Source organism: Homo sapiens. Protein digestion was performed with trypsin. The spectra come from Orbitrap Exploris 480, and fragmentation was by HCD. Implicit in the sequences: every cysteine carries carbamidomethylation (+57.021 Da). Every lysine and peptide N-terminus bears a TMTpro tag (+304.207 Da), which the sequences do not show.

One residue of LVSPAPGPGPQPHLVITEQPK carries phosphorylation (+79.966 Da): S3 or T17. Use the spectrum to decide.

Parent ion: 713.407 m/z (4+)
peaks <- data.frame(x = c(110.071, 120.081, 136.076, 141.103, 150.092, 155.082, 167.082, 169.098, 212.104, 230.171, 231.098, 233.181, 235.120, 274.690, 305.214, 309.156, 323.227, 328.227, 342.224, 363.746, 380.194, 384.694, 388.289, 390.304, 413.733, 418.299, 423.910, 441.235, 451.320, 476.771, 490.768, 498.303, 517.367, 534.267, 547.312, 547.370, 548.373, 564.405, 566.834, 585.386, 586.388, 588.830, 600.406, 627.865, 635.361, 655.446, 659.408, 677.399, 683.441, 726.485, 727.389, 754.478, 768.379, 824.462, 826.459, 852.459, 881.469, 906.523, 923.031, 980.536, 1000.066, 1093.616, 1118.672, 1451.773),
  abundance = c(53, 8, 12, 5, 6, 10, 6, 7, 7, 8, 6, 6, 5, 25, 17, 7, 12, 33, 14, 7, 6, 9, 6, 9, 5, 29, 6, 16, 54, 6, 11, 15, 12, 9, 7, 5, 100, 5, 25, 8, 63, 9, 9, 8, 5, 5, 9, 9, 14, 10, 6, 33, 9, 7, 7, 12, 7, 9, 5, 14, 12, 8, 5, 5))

Modification at S3 explains b(5) at 852.459, y(5) at 906.523 and y(16)++ at 1000.066; modification at T17 does not. S3 carries the modification: LVS(ph)PAPGPGPQPHLVITEQPK.

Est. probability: 90%
Ions assigned:
548.373,y(2)
586.388,b(3)-H3PO4
451.320,y(1)
110.071,H immonium
754.478,b(5)-H3PO4
418.299,b(1)
274.690,y(2)++
305.214,cleaved tag
683.441,b(4)-H3PO4
517.367,b(2)
852.459,b(5)
1000.066,y(16)++
155.082,int(PG)
906.523,y(5)
390.304,a(1)
659.408,y(3)-NH3
534.267,int(PGPGPQ)
824.462,a(5)
212.104,int(GPG)
169.098,int(PA)
309.156,int(PGPG)
380.194,int(PGPQ)
231.098,int(TE)
1118.672,y(7)
923.031,y(14)++
235.120,int(PH)
141.103,int(PA-CO)